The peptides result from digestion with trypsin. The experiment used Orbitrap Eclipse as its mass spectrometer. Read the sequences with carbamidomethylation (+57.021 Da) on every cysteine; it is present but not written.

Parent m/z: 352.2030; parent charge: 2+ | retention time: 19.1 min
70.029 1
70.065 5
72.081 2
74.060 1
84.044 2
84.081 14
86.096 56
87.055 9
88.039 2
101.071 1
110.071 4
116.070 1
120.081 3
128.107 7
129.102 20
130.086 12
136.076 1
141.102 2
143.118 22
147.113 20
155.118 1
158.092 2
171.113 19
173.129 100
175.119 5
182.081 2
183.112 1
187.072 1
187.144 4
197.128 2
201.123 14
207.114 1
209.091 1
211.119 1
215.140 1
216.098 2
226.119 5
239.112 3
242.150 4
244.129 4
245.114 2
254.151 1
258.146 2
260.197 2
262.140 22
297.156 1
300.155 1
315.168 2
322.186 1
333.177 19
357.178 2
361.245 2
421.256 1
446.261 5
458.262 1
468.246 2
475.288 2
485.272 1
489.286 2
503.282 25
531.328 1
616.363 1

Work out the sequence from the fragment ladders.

The precursor ion at m/z 352.2030 carries charge 2+, so its neutral mass is 702.391 Da.

y ladder, starting at 19.018 for water plus a proton, read from the C-terminus:
y1 147.113: +128.095 = K
y2 262.140: +115.027 = D
y3 333.177: +71.037 = A
y4 446.261: +113.084 = L/I
y5 503.282: +57.021 = G
y6 616.363: +113.081 = L/I
Step from the last y ion to MH+: 87.04 = S

b series, N-terminal residue first, counted from a proton (1.007):
b2 201.123: +200.116 = a gap consistent with L/I + S, or T + V
b3 258.146: +57.023 = G

It matches SLGLADK, which is 702.391 Da by calculation. The mass differences alone cannot distinguish L from I.

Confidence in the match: 0.99
Fragment ions: 84.081 -> imm. K-NH3; 86.096 -> imm. L/I; 88.039 -> imm. D; 129.102 -> y1-H2O; 130.086 -> y1-NH3; 143.118 -> int LG-CO; 147.113 -> y1; 171.113 -> int LG; 173.129 -> a2; 183.112 -> b2-H2O; 187.072 -> int AD; 201.123 -> b2; 242.150 -> int GLA; 244.129 -> y2-H2O; 245.114 -> y2-NH3; 258.146 -> b3; 262.140 -> y2; 300.155 -> int LAD; 315.168 -> y3-H2O; 333.177 -> y3; 357.178 -> int GLAD; 446.261 -> y4; 485.272 -> y5-H2O; 503.282 -> y5; 616.363 -> y6